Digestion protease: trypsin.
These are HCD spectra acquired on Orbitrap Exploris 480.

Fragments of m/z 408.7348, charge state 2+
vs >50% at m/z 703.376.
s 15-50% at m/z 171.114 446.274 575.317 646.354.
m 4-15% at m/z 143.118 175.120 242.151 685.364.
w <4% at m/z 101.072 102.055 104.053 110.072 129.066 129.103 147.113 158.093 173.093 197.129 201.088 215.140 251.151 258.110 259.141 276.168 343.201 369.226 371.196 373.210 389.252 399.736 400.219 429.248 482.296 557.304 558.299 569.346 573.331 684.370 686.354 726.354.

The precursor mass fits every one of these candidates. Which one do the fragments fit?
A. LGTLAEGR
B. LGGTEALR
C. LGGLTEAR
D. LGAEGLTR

D, namely LGAEGLTR.

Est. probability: 99%
Identified fragments:
  101.072 int(GA-CO)
  102.055 E immonium
  129.066 int(GA)
  143.118 a2+
  158.093 y1-NH3+
  171.114 b2+
  173.093 int(AE-CO)
  175.120 y1+
  197.129 int(LT-H2O)
  201.088 int(AE)
  215.140 int(LT)
  242.151 b3+
  258.110 int(GAE)
  259.141 y2-NH3+
  276.168 y2+
  343.201 a4+
  371.196 b4+
  389.252 y3+
  400.219 prec-NH3++
  429.248 y4-NH3+
  446.274 y4+
  557.304 y5-H2O+
  575.317 y5+
  646.354 y6+
  685.364 y7-H2O+
  686.354 y7-NH3+
  703.376 y7+